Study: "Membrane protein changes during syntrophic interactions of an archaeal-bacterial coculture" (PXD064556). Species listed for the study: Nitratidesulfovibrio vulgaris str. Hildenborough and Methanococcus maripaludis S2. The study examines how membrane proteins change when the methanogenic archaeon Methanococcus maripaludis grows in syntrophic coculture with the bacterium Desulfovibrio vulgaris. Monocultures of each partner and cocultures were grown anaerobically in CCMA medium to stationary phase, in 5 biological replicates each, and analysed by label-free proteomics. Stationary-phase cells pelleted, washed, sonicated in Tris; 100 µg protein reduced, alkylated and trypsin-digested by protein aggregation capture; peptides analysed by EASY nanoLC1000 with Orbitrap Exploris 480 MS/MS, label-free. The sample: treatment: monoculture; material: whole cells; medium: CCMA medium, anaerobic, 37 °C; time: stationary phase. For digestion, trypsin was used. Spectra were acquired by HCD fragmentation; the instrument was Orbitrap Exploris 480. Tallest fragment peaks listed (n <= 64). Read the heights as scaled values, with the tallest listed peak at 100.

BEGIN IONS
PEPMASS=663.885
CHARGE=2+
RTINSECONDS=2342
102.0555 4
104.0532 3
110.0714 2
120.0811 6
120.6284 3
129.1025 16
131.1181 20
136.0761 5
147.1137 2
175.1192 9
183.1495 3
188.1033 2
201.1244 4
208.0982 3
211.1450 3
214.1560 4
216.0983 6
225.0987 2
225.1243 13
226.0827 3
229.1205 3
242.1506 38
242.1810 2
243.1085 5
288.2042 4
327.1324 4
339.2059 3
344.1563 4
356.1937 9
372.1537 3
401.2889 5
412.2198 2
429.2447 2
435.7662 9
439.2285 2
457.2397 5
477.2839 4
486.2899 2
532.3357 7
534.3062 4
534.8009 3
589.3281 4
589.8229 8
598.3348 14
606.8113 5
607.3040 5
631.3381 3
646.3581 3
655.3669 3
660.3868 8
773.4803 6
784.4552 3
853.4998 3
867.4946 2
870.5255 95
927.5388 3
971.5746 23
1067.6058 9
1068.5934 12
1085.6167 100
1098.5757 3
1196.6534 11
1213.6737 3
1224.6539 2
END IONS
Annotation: 1085.6167 y9+ | 870.5255 y7+ | 242.1506 b2+ | 971.5746 y8+ | 598.3348 y10-H2O++ | 225.1243 b2-NH3+ | 1068.5934 y9-NH3+ | 1196.6534 y10-NH3+ | 435.7662 y7++ | 1067.6058 y9-H2O+ | 175.1192 y1+ | 356.1937 b3+ | 660.3868 y5+ | 216.0983 internal NT | 401.2889 y3+ | 243.1085 internal QN | 457.2397 b4+ | 344.1563 internal QNT | 477.2839 y8-H2O++ | 534.3062 y9-H2O++ | 214.1560 a2+ | 288.2042 y2+ | 1213.6737 y10+ | 655.3669 parent-NH3++ | 534.8009 y9-NH3++ | 183.1495 internal PL-CO | 853.4998 y7-NH3+ | 104.0532 Imm-M | 339.2059 internal PLQ | 211.1450 internal PL | 188.1033 internal NT-CO | 439.2285 b4-H2O+ | 429.2447 a4+ | 486.2899 y8++
First choice: IQNTPLQMLLR (confident, 99%)
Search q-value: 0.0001
Protein: Pyruvate carboxylase subunit B (pycB, Q6M0D1)
Location: 71-81
Species: Methanococcus maripaludis
Precursor neutral mass: 1325.755 Da